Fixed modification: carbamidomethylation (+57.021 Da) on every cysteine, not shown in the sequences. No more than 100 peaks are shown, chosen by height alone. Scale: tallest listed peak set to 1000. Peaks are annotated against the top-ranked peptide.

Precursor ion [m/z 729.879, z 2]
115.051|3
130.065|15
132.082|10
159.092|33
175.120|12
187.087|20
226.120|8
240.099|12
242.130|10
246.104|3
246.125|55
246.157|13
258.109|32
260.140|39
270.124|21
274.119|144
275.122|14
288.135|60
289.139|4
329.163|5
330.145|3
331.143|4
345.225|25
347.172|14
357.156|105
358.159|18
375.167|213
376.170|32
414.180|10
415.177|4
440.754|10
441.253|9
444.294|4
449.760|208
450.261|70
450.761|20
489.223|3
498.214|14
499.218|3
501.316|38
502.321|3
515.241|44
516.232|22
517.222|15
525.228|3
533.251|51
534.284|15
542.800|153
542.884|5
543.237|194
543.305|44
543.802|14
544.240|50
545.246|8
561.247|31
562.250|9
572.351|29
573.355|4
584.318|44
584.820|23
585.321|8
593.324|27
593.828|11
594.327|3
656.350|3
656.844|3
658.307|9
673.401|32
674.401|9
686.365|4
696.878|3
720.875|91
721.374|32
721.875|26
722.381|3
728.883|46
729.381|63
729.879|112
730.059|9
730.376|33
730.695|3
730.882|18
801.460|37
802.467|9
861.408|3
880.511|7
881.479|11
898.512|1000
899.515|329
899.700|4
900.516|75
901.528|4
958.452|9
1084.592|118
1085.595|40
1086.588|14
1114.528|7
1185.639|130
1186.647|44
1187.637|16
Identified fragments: y(4) = 444.294 | y(5) +G = 501.316 | y(6) +A = 572.351 | y(7) +T = 673.401 | y(8) +Q = 801.460 | y(9) +P = 898.512 | y(9)²⁺ = 449.760 | y(10) +W = 1084.592 | y(10)²⁺ = 542.800 | y(11) +T = 1185.639 | y(11)²⁺ = 593.324 | y(12)²⁺ +W = 686.365 | b(2) +SW = 274.119 | b(3) +T = 375.167 | b(4) +W = 561.247 | b(8) = 958.452 | y(9)-NH3 = 881.479 | y(9)-H2O²⁺ = 440.754 | y(10)-NH3²⁺ = 534.284 | y(11)-H2O²⁺ = 584.318 | b(3)-H2O = 357.156 | b(4)-H2O = 543.237 | a(2) = 246.125 | a(3) = 347.172 | a(4) = 533.251 | p-H2O²⁺ = 720.875 | p²⁺ = 729.879 | internal PQ = 226.120 | internal WT-CO = 260.140 | internal WT-H2O = 270.124 | internal WT = 288.135 | W immonium = 159.092 | b(2) 13C = 275.122 | internal WT 13C = 289.139 | b(3)-H2O 13C = 358.159 | b(3) 13C = 376.170 | y(9)-H2O²⁺ 13C = 441.253 | y(9)²⁺ 13C = 450.261 | y(9)²⁺ 13C2 = 450.761 | y(5) 13C = 502.321 | y(10)²⁺ 13C = 543.305 | y(10)²⁺ 13C2 = 543.802 | b(4)-H2O 13C = 544.240 | b(4)-H2O 13C2 = 545.246 | b(4) 13C = 562.250 | y(6) 13C = 573.355 | y(11)-H2O²⁺ 13C = 584.820 | y(11)-H2O²⁺ 13C2 = 585.321 | y(11)²⁺ 13C = 593.828 | y(11)²⁺ 13C2 = 594.327 | y(7) 13C = 674.401 | p-H2O²⁺ 13C = 721.374 | p-H2O²⁺ 13C2 = 721.875 | p-H2O²⁺ 13C3 = 722.381 | p²⁺ 13C = 730.376 | p²⁺ 13C2 = 730.882 | y(8) 13C = 802.467 | y(9) 13C = 899.515 | y(9) 13C2 = 900.516 | y(10) 13C = 1085.595 | y(11) 13C = 1186.647
Candidate sequences:
* SWTWPQTAGRVVA: 0.99
Modified residues: none
Chemical formula: C67H99N19O18
Cleavages seen: 9 of 12
Order not fixed by the main ion series: R10-A13

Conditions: The sample originates from Homo sapiens. Precursor fragmentation: HCD.